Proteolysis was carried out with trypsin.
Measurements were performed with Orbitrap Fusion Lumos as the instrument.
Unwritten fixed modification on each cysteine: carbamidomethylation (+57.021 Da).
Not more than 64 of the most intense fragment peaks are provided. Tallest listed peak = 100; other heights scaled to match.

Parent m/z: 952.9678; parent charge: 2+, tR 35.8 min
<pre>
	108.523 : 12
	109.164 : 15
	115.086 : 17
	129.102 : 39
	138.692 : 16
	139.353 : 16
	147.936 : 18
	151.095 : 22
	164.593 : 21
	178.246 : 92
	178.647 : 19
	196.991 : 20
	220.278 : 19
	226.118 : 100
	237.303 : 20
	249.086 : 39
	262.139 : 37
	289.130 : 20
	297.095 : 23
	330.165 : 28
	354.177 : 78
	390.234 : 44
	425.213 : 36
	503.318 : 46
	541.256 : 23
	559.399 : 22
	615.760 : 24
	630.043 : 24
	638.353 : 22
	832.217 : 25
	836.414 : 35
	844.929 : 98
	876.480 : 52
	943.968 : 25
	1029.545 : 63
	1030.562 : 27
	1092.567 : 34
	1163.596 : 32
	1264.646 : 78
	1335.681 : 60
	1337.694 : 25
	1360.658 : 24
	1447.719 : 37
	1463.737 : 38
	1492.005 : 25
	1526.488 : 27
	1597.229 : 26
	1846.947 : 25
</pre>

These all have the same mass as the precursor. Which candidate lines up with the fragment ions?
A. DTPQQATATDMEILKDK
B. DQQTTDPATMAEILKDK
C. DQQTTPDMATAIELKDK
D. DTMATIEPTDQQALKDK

A, that is, DTPQQATATDMEILKDK. The matched b and y ions number 10 for A, 3 for B, 3 for C and 4 for D.

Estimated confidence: near certain
Ions assigned: 844.929 is y15++, 354.177 is int PQQ, 1264.646 is y11, 1335.681 is y12, 876.480 is y7, 503.318 is y4, 390.234 is y3, 129.102 is y1-H2O, 1463.737 is y13, 262.139 is y2, 425.213 is int PQQA, 836.414 is y15-NH3++, 1092.567 is y9, 1163.596 is y10, 943.968 is parent-H2O++